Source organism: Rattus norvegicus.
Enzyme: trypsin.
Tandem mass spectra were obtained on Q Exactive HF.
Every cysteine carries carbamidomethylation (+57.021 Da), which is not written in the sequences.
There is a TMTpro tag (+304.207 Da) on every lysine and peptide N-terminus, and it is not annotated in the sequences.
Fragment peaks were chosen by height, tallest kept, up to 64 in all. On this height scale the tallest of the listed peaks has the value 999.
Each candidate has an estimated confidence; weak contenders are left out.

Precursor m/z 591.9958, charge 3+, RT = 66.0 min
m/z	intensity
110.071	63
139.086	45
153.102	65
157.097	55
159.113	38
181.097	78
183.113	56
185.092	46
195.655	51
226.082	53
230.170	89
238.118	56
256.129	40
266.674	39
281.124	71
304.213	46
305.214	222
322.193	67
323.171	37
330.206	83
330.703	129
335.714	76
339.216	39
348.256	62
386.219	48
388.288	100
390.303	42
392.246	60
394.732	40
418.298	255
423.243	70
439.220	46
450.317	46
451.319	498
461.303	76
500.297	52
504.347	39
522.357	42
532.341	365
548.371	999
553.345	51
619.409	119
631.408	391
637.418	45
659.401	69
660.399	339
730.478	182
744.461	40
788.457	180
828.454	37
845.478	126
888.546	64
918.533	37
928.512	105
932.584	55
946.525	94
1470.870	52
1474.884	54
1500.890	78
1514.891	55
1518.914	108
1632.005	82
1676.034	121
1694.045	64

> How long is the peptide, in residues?
Residue count: 10.

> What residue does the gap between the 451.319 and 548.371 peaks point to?
Between the peaks lies a gap of 97.052, matching proline (P), for which the residue mass is 97.053.

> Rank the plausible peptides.
LNQQGTVT(ph)PK
Assignment confidence: 0.99

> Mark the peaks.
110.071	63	n/a
139.086	45	n/a
153.102	65	n/a
157.097	55	n/a
159.113	38	n/a
181.097	78	n/a
183.113	56	n/a
185.092	46	n/a
195.655	51	n/a
226.082	53	n/a
230.170	89	n/a
238.118	56	n/a
256.129	40	n/a
266.674	39	n/a
281.124	71	n/a
304.213	46	n/a
305.214	222	tag ion
322.193	67	n/a
323.171	37	n/a
330.206	83	n/a
330.703	129	n/a
335.714	76	n/a
339.216	39	n/a
348.256	62	n/a
386.219	48	n/a
388.288	100	n/a
390.303	42	a1
392.246	60	n/a
394.732	40	n/a
418.298	255	b1
423.243	70	n/a
439.220	46	n/a
450.317	46	n/a
451.319	498	y1
461.303	76	n/a
500.297	52	n/a
504.347	39	a2
522.357	42	n/a
532.341	365	b2
548.371	999	y2
553.345	51	n/a
619.409	119	n/a
631.408	391	y3-H3PO4
637.418	45	n/a
659.401	69	n/a
660.399	339	b3
730.478	182	y4-H3PO4
744.461	40	n/a
788.457	180	b4
828.454	37	y4
845.478	126	b5
888.546	64	y6-H3PO4
918.533	37	a6
928.512	105	b6-H2O
932.584	55	n/a
946.525	94	b6
1470.870	52	n/a
1474.884	54	n/a
1500.890	78	n/a
1514.891	55	n/a
1518.914	108	n/a
1632.005	82	n/a
1676.034	121	n/a
1694.045	64	n/a